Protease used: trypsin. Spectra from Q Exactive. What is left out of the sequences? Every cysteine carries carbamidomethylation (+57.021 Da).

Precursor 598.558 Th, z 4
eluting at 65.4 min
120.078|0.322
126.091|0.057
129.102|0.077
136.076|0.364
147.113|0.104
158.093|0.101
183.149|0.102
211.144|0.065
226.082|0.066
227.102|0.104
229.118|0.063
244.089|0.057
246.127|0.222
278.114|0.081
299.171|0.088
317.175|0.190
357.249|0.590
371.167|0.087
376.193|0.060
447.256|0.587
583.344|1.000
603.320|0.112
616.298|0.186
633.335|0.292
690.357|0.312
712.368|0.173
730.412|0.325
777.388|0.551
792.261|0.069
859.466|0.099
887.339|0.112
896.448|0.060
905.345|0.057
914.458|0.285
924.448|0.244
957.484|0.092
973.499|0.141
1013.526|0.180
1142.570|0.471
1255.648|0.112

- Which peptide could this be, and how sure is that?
  NALKQETEVELYNEFPEPIK, confident

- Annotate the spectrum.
  * 147.113 = y1 +K
* 357.249 = y3 +PI
* 583.344 = y5 +PE
* 730.412 = y6 +F
* 973.499 = y8 +NE
* 299.171 = b3 +NAL
* 914.458 = b8
* 1013.526 = b9 +V
* 1142.570 = b10 +E
* 1255.648 = b11 +L
* 129.102 = y1-H2O
* 896.448 = b8-H2O
* 158.093 = a2
* 183.149 = PI-CO internal
* 211.144 = PI internal
* 227.102 = PE internal
* 229.118 = EV internal
* 278.114 = YN internal
* 136.076 = immonium Y

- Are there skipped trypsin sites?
  It contains 1, located after K4.

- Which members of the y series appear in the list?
  y1, y3, y5, y6 and y8.

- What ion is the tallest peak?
  m/z 583.344 is due to y5, that is, the last 5 residues (PEPIK), charge 1+.